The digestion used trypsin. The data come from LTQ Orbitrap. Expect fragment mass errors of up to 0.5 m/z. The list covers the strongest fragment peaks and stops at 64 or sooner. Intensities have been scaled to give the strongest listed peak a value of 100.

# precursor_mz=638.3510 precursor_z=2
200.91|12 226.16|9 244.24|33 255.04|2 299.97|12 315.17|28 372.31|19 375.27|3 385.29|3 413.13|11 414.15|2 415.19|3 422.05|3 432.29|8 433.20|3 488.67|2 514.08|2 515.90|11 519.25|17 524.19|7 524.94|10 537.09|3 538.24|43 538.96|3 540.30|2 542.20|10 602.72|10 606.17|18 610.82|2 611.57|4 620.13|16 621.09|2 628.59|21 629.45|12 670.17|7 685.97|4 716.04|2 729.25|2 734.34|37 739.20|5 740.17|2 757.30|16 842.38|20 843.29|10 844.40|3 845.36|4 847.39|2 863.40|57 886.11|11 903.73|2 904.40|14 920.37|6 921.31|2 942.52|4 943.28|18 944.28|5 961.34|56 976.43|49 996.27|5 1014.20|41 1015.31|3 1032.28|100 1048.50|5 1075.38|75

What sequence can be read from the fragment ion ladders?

The precursor, m/z 638.3510 with charge state 2+, has neutral mass 1274.687 Da.

Stepping through the y ions from the C-terminus, beginning from water plus a proton (19.018):
y2 244.24: +225.22 = tentatively K/Q + P, order unknown
y3 315.17: +70.93 = A
y4 372.31: +57.14 = G
y5 519.25: +146.94 = F
y6 606.17: +86.92 = S
y7 734.34: +128.17 = K/Q
y8 863.40: +129.06 = E
y9 976.43: +113.03 = L/I
y10 1075.38: +98.95 = V
MH+ - last y ion: 200.31 = tentatively A + E, or L/I + S, or T + V, order unknown

b ions: N-terminus first, starting mass one proton (1.007):
b2 200.91: +199.90 = tentatively A + E, or L/I + S, or T + V, order unknown
b3 299.97: +99.06 = V
b4 413.13: +113.16 = L/I
b5 542.20: +129.07 = E
b6 670.17: +127.97 = K/Q
b7 757.30: +87.13 = S
b8 904.40: +147.10 = F
b9 961.34: +56.94 = G
b10 1032.28: +70.94 = A
From the final b ion to the full peptide (MH+, water subtracted): 225.40 = tentatively K/Q + P, order unknown

So far the sequence reads [199.90]VLE(K/Q)SFGA[225.22], with masses in place of the unread parts. L is written for L/I.

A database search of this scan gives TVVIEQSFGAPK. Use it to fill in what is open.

199.90 = TV (calculated 200.116)
225.22 = PK (calculated 225.148)
Total: 1274.687 Da calculated, 1274.687 Da from the precursor.

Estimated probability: 99%
Assignments:
m/z 200.91: b(2)
m/z 226.16: y(2)-18
m/z 244.24: y(2)
m/z 299.97: b(3)
m/z 315.17: y(3)
m/z 372.31: y(4)
m/z 385.29: a(4)
m/z 413.13: b(4)
m/z 414.15: b(4) isotope
m/z 432.29: y(8)^2
m/z 488.67: y(9)^2
m/z 519.25: y(5)
m/z 524.19: b(5)-18
m/z 538.24: y(10)^2
m/z 542.20: b(5)
m/z 606.17: y(6)
m/z 670.17: b(6)
m/z 729.25: a(7)
m/z 734.34: y(7)
m/z 739.20: b(7)-18
m/z 757.30: b(7)
m/z 845.36: y(8)-18
m/z 863.40: y(8)
m/z 904.40: b(8)
m/z 943.28: b(9)-18
m/z 961.34: b(9)
m/z 976.43: y(9)
m/z 1032.28: b(10)
m/z 1075.38: y(10)